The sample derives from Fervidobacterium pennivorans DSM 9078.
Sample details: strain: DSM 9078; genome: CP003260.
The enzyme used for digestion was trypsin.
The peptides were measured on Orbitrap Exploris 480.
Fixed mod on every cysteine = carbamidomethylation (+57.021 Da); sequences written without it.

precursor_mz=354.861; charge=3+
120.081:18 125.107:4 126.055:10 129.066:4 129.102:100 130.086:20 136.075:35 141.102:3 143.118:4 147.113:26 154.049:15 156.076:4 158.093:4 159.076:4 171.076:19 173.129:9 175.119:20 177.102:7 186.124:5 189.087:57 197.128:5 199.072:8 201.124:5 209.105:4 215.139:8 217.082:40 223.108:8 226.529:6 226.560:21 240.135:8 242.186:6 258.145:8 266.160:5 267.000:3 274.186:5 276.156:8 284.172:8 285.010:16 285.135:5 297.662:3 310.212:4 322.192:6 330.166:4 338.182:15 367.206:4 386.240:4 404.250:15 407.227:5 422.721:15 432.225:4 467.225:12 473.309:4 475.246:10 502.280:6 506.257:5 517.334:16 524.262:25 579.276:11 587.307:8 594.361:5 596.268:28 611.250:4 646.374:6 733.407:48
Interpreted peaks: 129.102 -> y1-H2O | 130.086 -> y1-NH3 | 147.113 -> y1 | 173.129 -> a2 | 201.124 -> b2 | 258.145 -> y2-H2O | 276.156 -> y2 | 330.166 -> b3 | 367.206 -> y6++ | 386.240 -> y3-H2O | 404.250 -> y3 | 422.721 -> y7-H2O++ | 475.246 -> y8++ | 517.334 -> y4 | 646.374 -> y5 | 733.407 -> y6
Call: LSESEIKEK
Assignment confidence: almost certain, 99%
Chemical formula: C45H79N11O18 | Share of listed intensity explained: 37% | Backbone bonds with an ion: 8 of 8 | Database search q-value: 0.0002 | From protein: Spermidine/putrescine import ATP-binding protein PotA (potA, H9U9X7) | Protein positions: 107-115 | Protein's organism: Fervidobacterium pennivorans | Measured neutral mass: 1061.561 Da